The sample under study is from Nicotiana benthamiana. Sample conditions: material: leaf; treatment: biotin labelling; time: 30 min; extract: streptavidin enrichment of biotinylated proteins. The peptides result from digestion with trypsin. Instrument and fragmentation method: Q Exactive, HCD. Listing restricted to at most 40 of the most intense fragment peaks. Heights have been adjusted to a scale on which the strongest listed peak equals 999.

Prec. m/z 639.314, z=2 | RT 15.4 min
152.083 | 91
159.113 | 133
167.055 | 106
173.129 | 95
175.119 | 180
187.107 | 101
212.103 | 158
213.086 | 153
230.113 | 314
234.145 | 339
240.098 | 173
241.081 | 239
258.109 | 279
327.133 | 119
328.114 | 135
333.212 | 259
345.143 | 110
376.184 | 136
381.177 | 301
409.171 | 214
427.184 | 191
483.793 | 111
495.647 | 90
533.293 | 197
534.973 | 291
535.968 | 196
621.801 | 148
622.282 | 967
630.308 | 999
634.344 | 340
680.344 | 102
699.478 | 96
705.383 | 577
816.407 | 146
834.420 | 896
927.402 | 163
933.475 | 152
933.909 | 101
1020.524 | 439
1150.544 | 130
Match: QESVEATAEVSK (confidence 99%)
Share of listed intensity explained: 63%
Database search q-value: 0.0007
Neutral mass: 1276.613 Da
Residues whose order the peaks leave open: Q1-E2, A8-E9, S11-K12
Assigned peaks:
precursor-H2O++ 630.308
y8 834.420
y7 705.383
y10 1020.524
y6 634.344
y2 234.145
a2 230.113
b2 258.109
y3 333.212
b2-NH3 241.081
y5 533.293
b4-NH3 427.184
b2-H2O 240.098
b9-H2O 927.402
y9 933.475
y8-H2O 816.407
b3-NH3 328.114
SV-CO internal 159.113
b3-H2O 327.133
b3 345.143
SV internal 187.107